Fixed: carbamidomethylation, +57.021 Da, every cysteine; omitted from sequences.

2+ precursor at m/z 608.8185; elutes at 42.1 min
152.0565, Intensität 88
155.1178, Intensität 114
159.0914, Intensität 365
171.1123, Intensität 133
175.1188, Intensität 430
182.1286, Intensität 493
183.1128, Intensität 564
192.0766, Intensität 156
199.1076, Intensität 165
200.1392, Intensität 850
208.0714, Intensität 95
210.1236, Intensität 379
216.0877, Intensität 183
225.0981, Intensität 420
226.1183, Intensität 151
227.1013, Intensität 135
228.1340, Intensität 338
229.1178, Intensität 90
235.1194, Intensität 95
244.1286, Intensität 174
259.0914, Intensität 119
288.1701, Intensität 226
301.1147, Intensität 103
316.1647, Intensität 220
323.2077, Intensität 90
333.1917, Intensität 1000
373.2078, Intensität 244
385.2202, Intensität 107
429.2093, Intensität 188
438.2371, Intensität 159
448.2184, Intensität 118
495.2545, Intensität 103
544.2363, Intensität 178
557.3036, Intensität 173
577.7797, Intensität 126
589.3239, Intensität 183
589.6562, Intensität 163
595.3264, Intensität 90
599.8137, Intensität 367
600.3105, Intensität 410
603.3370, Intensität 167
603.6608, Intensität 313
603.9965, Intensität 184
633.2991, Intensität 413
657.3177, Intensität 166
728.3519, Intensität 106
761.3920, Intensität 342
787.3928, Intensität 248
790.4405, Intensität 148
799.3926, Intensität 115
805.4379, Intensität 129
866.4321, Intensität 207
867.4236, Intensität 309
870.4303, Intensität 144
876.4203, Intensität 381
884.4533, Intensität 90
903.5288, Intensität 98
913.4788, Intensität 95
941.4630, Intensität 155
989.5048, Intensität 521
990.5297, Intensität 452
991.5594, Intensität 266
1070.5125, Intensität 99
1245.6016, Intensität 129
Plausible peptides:
  QVIDKGQDWK	99%
Chemical formula: C54H85N15O17; Mass error: -1.9 ppm; Bonds covered: 6 of 9; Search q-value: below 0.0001; From protein: Monooxygenase, putative (SPO3692, Q5LM72); Position in protein: 261-270; Organism: Ruegeria pomeroyi; Observed mass: 1215.622 Da
Fragment annotation:
m/z 159.0914: imm(W)
m/z 200.1392: a2
m/z 210.1236: b2-H2O
m/z 228.1340: b2
m/z 229.1178: int(ID)
m/z 244.1286: int(DK)
m/z 301.1147: int(GQD)
m/z 316.1647: y2-NH3
m/z 323.2077: b3-H2O
m/z 333.1917: y2
m/z 429.2093: int(DKGQ)
m/z 438.2371: b4-H2O
m/z 448.2184: y3
m/z 495.2545: y8++
m/z 599.8137: prec-H2O++
m/z 600.3105: prec-NH3++
m/z 633.2991: y5
m/z 761.3920: y6
m/z 866.4321: b8-H2O
m/z 867.4236: b8-NH3
m/z 876.4203: y7
m/z 884.4533: b8
m/z 989.5048: y8

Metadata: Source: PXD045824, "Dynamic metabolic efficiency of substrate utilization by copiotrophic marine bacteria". The study covers Alteromonas macleodii and Ruegeria pomeroyi DSS-3. Sample conditions: strain: DSS-3; material: cells; medium: glucose + acetate. Protease used: trypsin. These spectra were measured on Orbitrap Fusion.